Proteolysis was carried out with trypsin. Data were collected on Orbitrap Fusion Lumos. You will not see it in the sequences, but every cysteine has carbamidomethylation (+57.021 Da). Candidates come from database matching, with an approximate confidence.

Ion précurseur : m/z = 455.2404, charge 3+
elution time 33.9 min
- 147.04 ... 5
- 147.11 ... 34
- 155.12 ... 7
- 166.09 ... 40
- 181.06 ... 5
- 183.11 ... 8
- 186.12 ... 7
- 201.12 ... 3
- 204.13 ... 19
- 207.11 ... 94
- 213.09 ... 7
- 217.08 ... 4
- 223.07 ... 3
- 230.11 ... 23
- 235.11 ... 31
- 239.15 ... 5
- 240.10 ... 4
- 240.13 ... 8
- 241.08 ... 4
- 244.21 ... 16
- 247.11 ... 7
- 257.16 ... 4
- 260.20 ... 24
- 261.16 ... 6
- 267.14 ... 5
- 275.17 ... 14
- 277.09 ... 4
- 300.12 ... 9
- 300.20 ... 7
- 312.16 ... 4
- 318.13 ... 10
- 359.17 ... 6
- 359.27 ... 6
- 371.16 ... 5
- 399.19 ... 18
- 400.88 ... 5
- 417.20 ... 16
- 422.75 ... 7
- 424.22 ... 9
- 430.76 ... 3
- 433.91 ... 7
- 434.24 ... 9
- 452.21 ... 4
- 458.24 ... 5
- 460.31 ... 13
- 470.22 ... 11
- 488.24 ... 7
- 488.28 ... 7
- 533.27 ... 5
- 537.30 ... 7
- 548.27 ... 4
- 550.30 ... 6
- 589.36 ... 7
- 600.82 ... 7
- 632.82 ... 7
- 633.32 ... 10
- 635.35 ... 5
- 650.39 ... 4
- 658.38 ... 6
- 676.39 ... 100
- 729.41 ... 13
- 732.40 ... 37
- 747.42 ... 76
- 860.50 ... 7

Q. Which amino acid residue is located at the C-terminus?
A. The residue is lysine (K).

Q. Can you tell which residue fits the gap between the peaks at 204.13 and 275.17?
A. The observed gap, 71.04, agrees with the residue mass of alanine (A), 71.04.

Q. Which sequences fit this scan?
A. VM[Oxidation]EQKPFNVAGK (99%)

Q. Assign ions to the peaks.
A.
y1	147.11
b2-CH4SO	183.11
y2-H2O	186.12
y2	204.13
b2	247.11
y3-H2O	257.16
y3	275.17
b3-CH4SO	312.16
y8^2	430.76
parent-CH4SO^3	433.91
parent-CH4SO^3+i	434.24
y5	488.28
y10-H2O^2	550.30
y11-CH4SO^2	600.82
y11^2	632.82
y11^2+i	633.32
y6	635.35
y7	732.40
y8	860.50
Apparently also in the isolation window: YASETVIK/2 at m/z 455.75, with b2 235.11, y2 260.20, y3 359.27, y4 460.31, y5 589.36, y6 676.39, y7 747.42